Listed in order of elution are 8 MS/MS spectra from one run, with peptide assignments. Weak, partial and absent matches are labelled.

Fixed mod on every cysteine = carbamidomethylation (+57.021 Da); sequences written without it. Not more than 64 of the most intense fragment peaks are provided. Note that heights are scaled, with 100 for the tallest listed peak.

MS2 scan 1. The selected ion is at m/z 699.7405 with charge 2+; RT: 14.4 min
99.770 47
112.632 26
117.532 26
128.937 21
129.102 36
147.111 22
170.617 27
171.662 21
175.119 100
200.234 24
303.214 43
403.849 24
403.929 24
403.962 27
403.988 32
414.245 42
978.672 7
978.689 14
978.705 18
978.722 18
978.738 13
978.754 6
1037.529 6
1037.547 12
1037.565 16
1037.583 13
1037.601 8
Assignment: unknown

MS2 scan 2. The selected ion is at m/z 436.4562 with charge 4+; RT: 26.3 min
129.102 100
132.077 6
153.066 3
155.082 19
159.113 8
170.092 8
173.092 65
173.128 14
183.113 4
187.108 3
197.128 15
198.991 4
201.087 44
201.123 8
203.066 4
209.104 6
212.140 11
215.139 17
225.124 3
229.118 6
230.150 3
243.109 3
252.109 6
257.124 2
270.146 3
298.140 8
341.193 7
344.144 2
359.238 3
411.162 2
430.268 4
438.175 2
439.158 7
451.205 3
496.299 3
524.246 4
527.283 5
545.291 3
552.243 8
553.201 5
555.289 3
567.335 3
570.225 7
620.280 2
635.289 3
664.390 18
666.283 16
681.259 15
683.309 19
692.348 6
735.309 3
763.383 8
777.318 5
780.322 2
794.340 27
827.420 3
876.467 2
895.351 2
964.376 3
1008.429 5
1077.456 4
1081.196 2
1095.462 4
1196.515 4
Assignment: none found

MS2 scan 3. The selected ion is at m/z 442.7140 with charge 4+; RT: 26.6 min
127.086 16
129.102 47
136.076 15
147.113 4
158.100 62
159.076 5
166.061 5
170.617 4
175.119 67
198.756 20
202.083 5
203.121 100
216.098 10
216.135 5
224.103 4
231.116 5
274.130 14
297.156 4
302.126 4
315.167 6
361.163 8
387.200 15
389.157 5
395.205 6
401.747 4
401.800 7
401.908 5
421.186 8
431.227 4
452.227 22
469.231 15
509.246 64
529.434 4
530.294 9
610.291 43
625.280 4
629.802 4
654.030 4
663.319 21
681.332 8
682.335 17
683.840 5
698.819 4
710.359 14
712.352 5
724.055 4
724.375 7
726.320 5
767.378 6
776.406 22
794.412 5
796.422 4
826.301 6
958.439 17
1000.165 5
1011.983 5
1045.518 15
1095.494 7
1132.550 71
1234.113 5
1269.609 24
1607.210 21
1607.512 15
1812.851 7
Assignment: MVNGPHSNFGPSRPDR
Estimated probability: 98%
Monoisotopic mass: 1766.8271 Da | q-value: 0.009 | Order not shown by the fragments: M1-V2, N8-R13, P14-D15
Annotation: 175.119 y1 | 203.121 a2 | 231.116 b2 | 387.200 y3 | 683.840 y12++ | 710.359 y6-NH3 | 712.352 y13++ | 767.378 y7-NH3 | 1045.518 y9 | 1132.550 y10 | 1269.609 y11

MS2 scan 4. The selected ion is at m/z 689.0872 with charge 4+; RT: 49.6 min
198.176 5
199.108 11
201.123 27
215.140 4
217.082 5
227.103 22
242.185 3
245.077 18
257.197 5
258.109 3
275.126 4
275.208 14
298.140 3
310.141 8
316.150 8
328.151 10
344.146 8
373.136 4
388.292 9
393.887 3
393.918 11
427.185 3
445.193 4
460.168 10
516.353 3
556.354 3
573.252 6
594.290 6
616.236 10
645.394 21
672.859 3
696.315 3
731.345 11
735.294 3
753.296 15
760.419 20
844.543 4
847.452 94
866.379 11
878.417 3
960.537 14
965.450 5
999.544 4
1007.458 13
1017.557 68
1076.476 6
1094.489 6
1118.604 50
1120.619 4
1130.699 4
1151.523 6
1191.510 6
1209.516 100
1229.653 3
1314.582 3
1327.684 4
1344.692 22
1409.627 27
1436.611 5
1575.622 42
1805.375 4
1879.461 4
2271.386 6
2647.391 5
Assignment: unidentified

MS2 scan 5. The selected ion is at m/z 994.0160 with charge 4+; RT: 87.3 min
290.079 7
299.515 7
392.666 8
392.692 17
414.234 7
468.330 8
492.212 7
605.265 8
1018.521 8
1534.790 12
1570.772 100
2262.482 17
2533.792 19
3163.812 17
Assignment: no confident match

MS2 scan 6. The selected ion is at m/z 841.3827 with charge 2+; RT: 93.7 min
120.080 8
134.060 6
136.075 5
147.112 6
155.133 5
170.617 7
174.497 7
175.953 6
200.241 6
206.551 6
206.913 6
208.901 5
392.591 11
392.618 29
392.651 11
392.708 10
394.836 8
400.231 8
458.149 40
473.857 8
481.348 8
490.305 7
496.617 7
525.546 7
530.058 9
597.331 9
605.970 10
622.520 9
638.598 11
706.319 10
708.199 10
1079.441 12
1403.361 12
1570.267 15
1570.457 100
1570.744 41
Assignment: no confident match

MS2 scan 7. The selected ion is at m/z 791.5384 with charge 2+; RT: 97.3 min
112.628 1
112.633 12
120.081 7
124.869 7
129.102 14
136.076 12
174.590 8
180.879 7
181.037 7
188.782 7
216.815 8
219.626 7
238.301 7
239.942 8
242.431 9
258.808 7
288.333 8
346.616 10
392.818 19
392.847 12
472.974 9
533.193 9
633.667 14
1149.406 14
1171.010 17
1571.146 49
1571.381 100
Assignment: unidentified

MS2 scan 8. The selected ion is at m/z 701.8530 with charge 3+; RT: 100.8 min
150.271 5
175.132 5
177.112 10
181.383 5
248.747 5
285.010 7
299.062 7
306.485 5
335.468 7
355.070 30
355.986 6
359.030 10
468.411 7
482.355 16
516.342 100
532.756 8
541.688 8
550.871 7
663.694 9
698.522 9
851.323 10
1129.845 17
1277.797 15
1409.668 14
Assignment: not identified

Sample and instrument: Derived from Schistosoma mansoni. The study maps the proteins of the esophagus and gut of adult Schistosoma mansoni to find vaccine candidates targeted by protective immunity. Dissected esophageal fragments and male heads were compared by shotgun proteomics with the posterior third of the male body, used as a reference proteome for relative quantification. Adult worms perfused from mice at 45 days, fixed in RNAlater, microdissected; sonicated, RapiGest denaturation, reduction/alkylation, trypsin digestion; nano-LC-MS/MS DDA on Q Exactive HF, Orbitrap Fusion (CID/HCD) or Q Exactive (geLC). Sample details: material: esophageal fragment; time: adult, 45 days after mouse infection. Digestion: trypsin.